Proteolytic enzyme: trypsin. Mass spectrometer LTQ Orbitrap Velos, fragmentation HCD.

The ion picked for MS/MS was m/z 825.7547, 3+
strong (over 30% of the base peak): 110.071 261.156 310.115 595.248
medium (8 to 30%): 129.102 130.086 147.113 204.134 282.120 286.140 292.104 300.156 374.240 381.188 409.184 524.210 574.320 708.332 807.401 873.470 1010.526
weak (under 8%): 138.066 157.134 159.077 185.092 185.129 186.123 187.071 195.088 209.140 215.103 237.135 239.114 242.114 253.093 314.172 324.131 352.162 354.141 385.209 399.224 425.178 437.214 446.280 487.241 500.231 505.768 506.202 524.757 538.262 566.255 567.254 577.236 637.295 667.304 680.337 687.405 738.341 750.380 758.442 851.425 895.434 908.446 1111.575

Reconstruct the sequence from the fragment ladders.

Converting the precursor at m/z 825.7547 (3+) to neutral mass gives 2474.242 Da.

y ions, from the C-terminus, starting at water plus a proton (19.018):
y1 147.113: +128.095 = K
y2 204.134: +57.021 = G
y3 261.156: +57.022 = G
y4 374.240: +113.084 = L/I
y6 574.320: +200.080 = a gap (could be A + E, or C + P, in either order)
y7 687.405: +113.085 = L/I
y8 758.442: +71.037 = A
y9 873.470: +115.028 = D
y10 1010.526: +137.056 = H
y11 1111.575: +101.049 = T
Gap from the last y ion to MH+: 1363.67 = an unresolved gap

b ladder as read from the N-terminus, with a proton (1.007) as the base:
b 310.115: +309.108 = an unresolved gap
b 409.184: +99.069 = V
b 524.210: +115.026 = D
b 595.248: +71.038 = A
b 708.332: +113.084 = L/I
b 807.401: +99.069 = V
b 908.446: +101.045 = T

Between the cleavages of b 908.446 and y 1111.575, by the precursor mass: 456.24 = an unresolved gap

Putting the steps together: (309.108 Da)VDALVT(456.24 Da)THDAL(200.080 Da)LGGK. This is not a full sequence. Any L could be I.

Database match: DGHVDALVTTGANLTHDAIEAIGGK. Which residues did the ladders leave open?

309.108 Da is DGH, whose residues add up to 309.107.
456.24 Da is TGANL, whose residues add up to 456.233.
200.080 Da is EA, whose residues add up to 200.080.
Whole peptide: calculated 2474.240 Da, measured 2474.242.

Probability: 99%
Peaks accounted for:
H immonium 110.071
y1-H2O 129.102
y1-NH3 130.086
y1 147.113
int(AL-CO) 157.134
int(TG) 159.077
int(AL) 185.129
y2-H2O 186.123
int(DA) 187.071
int(GH) 195.088
y2 204.134
int(HV-CO) 209.140
int(VD) 215.103
int(HV) 237.135
int(TH) 239.114
int(HD) 253.093
y3 261.156
a3 282.120
int(VDA) 286.140
b3-H2O 292.104
int(DAL) 300.156
b3 310.115
int(AIE) 314.172
int(HDA) 324.131
int(HVD) 352.162
int(THD) 354.141
y4 374.240
a4 381.188
int(AIEA) 385.209
int(VDAL) 399.224
b4 409.184
int(THDA) 425.178
int(HDAI) 437.214
y10(2+) 505.768
b5-H2O 506.202
b5 524.210
b11-H2O(2+) 524.757
a6 567.254
y6 574.320
b6-H2O 577.236
b6 595.248
a7 680.337
y7 687.405
b7 708.332
y8 758.442
b8 807.401
y9 873.470
b9 908.446
y10 1010.526
y11 1111.575